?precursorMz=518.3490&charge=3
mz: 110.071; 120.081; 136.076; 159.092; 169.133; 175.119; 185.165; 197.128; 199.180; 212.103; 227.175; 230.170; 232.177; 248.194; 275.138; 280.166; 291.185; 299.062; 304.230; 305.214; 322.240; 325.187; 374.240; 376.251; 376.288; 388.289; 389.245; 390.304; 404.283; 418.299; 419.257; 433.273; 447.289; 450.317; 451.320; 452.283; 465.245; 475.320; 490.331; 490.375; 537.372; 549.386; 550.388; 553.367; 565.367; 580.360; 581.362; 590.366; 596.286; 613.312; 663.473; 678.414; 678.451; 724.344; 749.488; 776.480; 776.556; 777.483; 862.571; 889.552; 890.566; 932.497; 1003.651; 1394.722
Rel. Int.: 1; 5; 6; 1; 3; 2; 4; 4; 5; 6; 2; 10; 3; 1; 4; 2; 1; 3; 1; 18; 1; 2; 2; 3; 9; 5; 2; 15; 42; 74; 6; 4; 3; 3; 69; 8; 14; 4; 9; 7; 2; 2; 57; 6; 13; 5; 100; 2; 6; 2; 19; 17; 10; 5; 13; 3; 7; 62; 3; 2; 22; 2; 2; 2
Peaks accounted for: y1 +K(tmtpro) = 451.320 | y2 +V = 550.388 | y3 +L = 663.473 | y4 +L = 776.556 | b1 +(tmtpro)-L = 418.299 | b2 +Y = 581.362 | b3 +P = 678.414 | b4 +V = 777.483 | b5 +L = 890.566 | b6 +L = 1003.651 | a1 = 390.304 | a2 = 553.367 | a4 = 749.488 | a5 = 862.571 | internal PV-CO = 169.133 | internal PV = 197.128 | internal LL-CO = 199.180 | internal LL = 227.175 | imm. Y = 136.076 | tag ion = 305.214
Best hit: (tmtpro)-LYPVLLVK(tmtpro) (secure)
Error: +0.2 ppm
Share of listed intensity explained: 69%
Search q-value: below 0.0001
Source protein: Large ribosomal subunit protein mL55 (Mrpl55, Q9CZ83)
Protein positions: 50-57
Taxon: Mus musculus
Measured neutral mass: 1552.025 Da
Order not shown by the fragments: none

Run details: The sample under study is from Mus musculus. Conditions of this sample: material: chondrocytes; extract: total protein (unenriched); fraction: 06. Protein cleavage by trypsin. The peptides were measured on Orbitrap Fusion Lumos.